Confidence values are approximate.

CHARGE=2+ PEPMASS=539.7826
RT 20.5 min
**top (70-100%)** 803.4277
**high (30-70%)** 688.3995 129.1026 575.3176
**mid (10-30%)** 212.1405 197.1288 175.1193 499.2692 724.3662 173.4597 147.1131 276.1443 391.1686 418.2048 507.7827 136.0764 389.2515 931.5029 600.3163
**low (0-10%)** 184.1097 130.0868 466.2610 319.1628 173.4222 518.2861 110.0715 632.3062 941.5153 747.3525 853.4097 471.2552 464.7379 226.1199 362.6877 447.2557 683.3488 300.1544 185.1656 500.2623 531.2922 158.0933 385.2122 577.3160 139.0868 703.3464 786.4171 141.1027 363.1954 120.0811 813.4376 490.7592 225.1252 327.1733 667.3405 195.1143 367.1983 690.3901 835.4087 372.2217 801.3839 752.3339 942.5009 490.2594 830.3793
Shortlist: {"M[Oxidation]KDLGELTR": 0.99}
PTMs: oxidation on M1 | Theoretical neutral mass: 1077.5488 Da | Precursor mass error: +1.7 ppm | Share of listed intensity explained: 43% | Protein match: Glutamate--tRNA ligase (gltX, Q8RDZ8) | Protein positions: 333-341 | Organism: Fusobacterium nucleatum | Order not fixed by the main ion series: L7-T8
Assignments: y1-NH3 (158.0933); y1 (175.1193); b2-CH4SO (212.1405); internal LGE (300.1544); y3-NH3 (372.2217); y3 (389.2515); b3 (391.1686); y8++ (466.2610); parent-CH4SO++ (507.7827); y4 (518.2861); y5 (575.3176); y6 (688.3995); y7 (803.4277)

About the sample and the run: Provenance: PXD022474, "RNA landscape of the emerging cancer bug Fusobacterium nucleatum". Organism of origin: Fusobacterium nucleatum subsp. nucleatum ATCC 23726. Experimental condition: strain: ATCC 23726. The protein sample was treated with trypsin for digestion. How were the spectra acquired? On Orbitrap Fusion, using HCD.